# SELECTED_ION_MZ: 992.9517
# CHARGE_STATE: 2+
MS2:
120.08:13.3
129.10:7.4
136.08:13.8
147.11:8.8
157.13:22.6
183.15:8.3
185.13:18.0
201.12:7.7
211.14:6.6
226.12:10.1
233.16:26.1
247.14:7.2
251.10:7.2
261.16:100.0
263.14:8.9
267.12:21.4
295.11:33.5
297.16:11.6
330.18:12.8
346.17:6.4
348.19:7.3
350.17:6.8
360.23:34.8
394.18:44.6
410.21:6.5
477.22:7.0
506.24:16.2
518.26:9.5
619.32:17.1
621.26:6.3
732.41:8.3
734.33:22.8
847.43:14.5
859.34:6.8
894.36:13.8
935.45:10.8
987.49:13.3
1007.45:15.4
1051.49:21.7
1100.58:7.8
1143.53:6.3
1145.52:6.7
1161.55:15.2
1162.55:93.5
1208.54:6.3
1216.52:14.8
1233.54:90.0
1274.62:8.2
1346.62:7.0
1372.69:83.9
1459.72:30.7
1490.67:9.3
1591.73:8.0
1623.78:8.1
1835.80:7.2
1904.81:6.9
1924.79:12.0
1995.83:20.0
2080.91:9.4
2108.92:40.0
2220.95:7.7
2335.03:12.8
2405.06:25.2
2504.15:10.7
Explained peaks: 147.11: y1 | 261.16: y2 | 894.36: y7 | 1007.45: y8 | 1233.54: y10 | 1346.62: y11 | 1490.67: y13 | 1591.73: y14 | 295.11: b2 | 394.18: b3 | 129.10: y1-H2O | 1216.52: y10-NH3 | 330.18: b3-CH4SO | 477.22: b4-H2O | 267.12: a2 | 348.19: internal FVT | 120.08: immonium F
Shortlist:
1. M(+15.99)FVTGSIPELGEW(+31.99)DNNK: 80%
2. anything else: 20%

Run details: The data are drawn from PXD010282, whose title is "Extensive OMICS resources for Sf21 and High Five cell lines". Organisms in this study: Spodoptera frugiperda and Trichoplusia ni. Recorded for this sample: strain: Sf21; material: cells; extract: tryptic peptides, high pH reversed-phase prefractionated; method: MaxQuant Andromeda peak list, HCD FTMS. Digested with trypsin. These are deconvoluted peaks, so an ion of higher charge, the precursor included, can appear at its 1+ m/z.